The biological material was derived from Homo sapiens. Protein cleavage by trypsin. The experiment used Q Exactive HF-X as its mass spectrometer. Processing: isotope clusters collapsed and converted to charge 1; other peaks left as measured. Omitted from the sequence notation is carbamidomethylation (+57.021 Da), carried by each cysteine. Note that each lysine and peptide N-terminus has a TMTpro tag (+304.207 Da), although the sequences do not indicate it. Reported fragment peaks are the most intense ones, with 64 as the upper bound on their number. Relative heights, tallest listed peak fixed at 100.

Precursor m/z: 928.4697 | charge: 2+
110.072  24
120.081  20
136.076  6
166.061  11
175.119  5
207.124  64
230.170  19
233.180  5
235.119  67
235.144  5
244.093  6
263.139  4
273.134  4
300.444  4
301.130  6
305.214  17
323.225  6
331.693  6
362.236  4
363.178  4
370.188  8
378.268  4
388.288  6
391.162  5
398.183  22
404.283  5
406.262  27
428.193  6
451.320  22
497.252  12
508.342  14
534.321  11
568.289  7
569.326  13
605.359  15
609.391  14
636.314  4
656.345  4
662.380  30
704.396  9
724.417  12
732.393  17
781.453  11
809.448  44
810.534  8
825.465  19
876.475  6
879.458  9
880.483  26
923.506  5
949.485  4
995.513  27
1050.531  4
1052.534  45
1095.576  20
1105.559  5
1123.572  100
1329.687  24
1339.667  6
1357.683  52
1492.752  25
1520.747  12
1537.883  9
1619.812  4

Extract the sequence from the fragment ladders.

From precursor m/z 928.4697 and charge 2+, the neutral mass comes to 1854.925 Da.

b-ion ladder, read starting at the N-terminus, from a single proton (1.007):
b1 406.262: +405.255 = T with the terminal +304.21
b2 534.321: +128.059 = Q
b3 605.359: +71.038 = A
b4 662.380: +57.021 = G
b5 809.448: +147.068 = F
b6 880.483: +71.035 = A
b7 995.513: +115.030 = D
b8 1052.534: +57.021 = G
b9 1123.572: +71.038 = A
b11 1357.683: +234.111 = a gap that may be A + Y, or F + S, or H + P (this step gives no order)
b12 1520.747: +163.064 = Y
b13 1619.812: +99.065 = V
Mass difference, last b ion to MH+ minus H2O: 218.11 = a gap that may be A + F (this step gives no order)

From these steps alone: TQAGFADGA[234.111]YV[218.11].

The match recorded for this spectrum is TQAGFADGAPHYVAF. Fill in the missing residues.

234.111 = PH (calculated 234.112)
218.11 = AF (calculated 218.106)
The whole peptide comes to 1854.923 Da, against 1854.925 measured.

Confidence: 99%
Fragment assignments: 110.072 = immonium H, 120.081 = immonium F, 136.076 = immonium Y, 207.124 = internal-PH-CO, 235.119 = internal-PH, 235.144 = internal-YV-CO, 244.093 = internal-ADG, 263.139 = internal-YV, 273.134 = internal-HY-CO, 301.130 = internal-HY, 305.214 = tag ion, 363.178 = internal-GAPH, 378.268 = a1, 391.162 = internal-GFAD, 398.183 = internal-PHY, 406.262 = b1, 497.252 = internal-PHYV, 534.321 = b2, 568.289 = internal-PHYVA, 605.359 = b3, 636.314 = y5, 662.380 = b4, 781.453 = a5, 809.448 = b5, 880.483 = b6, 995.513 = b7, 1052.534 = b8, 1095.576 = a9, 1105.559 = b9-H2O, 1123.572 = b9, 1329.687 = a11, 1339.667 = b11-H2O, 1357.683 = b11, 1492.752 = a12, 1520.747 = b12, 1619.812 = b13